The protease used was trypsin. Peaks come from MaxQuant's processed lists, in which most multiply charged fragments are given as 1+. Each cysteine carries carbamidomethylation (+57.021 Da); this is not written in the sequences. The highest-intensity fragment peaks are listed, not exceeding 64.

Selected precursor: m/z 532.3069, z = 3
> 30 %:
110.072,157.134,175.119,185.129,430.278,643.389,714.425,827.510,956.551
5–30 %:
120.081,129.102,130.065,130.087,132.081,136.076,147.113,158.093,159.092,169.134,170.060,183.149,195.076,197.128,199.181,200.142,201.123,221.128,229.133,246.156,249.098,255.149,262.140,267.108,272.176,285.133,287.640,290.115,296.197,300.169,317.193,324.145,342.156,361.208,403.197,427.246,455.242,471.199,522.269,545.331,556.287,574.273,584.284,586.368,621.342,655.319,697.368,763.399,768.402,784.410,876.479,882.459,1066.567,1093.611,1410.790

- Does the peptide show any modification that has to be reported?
  No reportable modification.

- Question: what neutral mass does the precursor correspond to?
  Taking the proton mass 1.00728 off the m/z and then multiplying by 3 gives 1593.899 Da.

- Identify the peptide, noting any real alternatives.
  #1 ALLGFHELAGGVLAAR: 99%

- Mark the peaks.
  a2 157.134; y8 714.425; Imm-H 110.072; y9 827.510; y7 643.389; y4 430.278; y10 956.551; b2 185.129; y1 175.119; Imm-F 120.081; y3 317.193; y11 1093.611; int HE 267.108; y14 1410.790; int GFHE 471.199; int GFH 342.156; y6 586.368; y3-NH3 300.169; int FH 285.133; y1-NH3 158.093; y2 246.156; b7 768.402; int LGFH 455.242; b11 1066.567; y2-NH3 229.133; int HE-H2O 249.098